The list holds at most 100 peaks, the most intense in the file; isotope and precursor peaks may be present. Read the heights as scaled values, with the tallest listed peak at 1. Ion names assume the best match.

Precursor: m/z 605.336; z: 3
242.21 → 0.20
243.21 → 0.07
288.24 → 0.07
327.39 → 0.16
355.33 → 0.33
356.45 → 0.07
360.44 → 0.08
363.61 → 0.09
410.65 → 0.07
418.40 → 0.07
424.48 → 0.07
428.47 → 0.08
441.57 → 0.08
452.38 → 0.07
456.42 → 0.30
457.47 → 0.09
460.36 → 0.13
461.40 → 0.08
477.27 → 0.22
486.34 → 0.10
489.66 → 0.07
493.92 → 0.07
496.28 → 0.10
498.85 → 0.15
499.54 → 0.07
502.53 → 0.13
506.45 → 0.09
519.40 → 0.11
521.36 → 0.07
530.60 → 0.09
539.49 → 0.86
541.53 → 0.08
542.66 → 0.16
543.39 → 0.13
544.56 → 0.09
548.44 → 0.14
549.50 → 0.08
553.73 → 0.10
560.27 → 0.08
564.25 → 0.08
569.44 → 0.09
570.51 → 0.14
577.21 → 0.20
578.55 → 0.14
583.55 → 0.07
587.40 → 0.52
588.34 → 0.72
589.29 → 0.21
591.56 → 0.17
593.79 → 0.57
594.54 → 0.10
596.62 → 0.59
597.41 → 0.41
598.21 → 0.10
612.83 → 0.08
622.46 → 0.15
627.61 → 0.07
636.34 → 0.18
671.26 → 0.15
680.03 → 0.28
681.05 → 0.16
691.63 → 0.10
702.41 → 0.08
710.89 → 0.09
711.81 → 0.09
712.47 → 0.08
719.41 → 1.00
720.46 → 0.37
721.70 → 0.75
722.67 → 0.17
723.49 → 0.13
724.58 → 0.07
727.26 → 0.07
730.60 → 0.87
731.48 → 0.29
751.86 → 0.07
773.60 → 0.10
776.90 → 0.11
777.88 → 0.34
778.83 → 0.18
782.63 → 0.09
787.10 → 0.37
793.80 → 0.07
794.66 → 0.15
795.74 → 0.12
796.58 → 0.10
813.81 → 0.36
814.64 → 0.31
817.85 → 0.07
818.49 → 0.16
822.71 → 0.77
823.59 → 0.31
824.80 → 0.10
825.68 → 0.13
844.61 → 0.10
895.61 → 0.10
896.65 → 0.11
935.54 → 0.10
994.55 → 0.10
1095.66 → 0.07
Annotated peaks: 477.27 (y(4)); 719.41 (y(6) +IE); 818.49 (y(7) +V); 636.34 (y(12)(2+)); 680.03 (y(13)(2+) +S); 730.60 (y(14)(2+) +T); 787.10 (y(15)(2+) +I); 822.71 (y(16)(2+) +A); 242.21 (b(3) +GLA); 355.33 (b(4) +I); 456.42 (b(5) +T); 543.39 (b(6) +S); 895.61 (b(10)); 498.85 (b(11)(2+) +T); 1095.66 (b(12) +V); 548.44 (b(12)(2+)); 776.90 (b(16)(2+)); 702.41 (y(6)-NH3); 539.49 (b(12)-H2O(2+)); 825.68 (b(17)-H2O(2+)); 356.45 (b(4) isotope); 457.47 (b(5) isotope); 720.46 (y(6) isotope)
Possible sequences: {"GLAITSPAIATVIENTDK": "99%"}
PTMs: none
Calculated mass: 1812.9833 Da
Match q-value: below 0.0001
Stretches of unproven order: G1-L2, P7-A10, I13-E14, N15-T16, D17-K18

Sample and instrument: The study's record names Bathymodiolus thermophilus and Bathymodiolus azoricus. Experimental condition: material: gill tissue. Digest: trypsin. Low-resolution MS/MS; allow 0.5 m/z on fragment masses.